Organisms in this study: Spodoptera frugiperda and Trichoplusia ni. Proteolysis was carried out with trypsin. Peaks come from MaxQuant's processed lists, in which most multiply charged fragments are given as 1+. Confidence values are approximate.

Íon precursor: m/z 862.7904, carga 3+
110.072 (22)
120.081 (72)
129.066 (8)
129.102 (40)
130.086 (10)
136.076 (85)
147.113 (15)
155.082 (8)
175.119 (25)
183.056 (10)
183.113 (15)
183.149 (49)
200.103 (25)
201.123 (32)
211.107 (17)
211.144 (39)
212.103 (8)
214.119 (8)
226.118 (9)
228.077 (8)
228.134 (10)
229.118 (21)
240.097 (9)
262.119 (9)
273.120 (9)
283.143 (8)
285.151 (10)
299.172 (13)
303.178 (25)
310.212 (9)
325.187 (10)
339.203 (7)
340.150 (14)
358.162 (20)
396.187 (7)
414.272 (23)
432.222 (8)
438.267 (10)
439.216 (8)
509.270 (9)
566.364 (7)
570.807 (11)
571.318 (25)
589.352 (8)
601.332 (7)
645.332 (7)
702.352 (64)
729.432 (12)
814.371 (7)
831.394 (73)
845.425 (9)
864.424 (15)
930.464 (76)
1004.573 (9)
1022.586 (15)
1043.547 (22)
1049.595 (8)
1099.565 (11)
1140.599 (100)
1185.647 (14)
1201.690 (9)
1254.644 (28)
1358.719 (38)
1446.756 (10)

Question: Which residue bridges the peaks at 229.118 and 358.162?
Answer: Peak-to-peak difference 129.044; matches glutamate (E), residue mass 129.043.

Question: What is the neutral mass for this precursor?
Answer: That works out to 2585.349 Da: (m/z − 1.00728) × 3.

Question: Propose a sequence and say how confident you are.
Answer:
1) EVEVKPILNYFNPLVEGNVEQR (high)

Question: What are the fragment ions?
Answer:
ion	m/z
F immonium	120.08
Y immonium	136.08
y1	175.12
internal-PI-CO	183.15
a2	201.12
b2-H2O	211.11
internal-PI	211.14
internal-NP	212.10
internal-NV	214.12
internal-LN	228.13
b2	229.12
internal-FN	262.12
y2	303.18
internal-PLV	310.21
internal-NPL	325.19
b3-H2O	340.15
b3	358.16
y3	432.22
b4-H2O	439.22
y10++	570.81
internal-PILNY	601.33
y5	645.33
y6	702.35
y7-NH3	814.37
y7	831.39
y8	930.46
b9-H2O	1004.57
b9	1022.59
y9	1043.55
y10	1140.60
b10	1185.65
y11	1254.64
b12	1446.76

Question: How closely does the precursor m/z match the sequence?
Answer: +0.2 ppm, based on a calculated m/z of 862.7903.

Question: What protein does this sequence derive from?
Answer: RNA helicase (LOC118275766, A0A9R0DQG3, Spodoptera frugiperda), residues 406 to 427; the same sequence is also encoded elsewhere (other genes: 1).

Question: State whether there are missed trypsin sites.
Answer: No, none.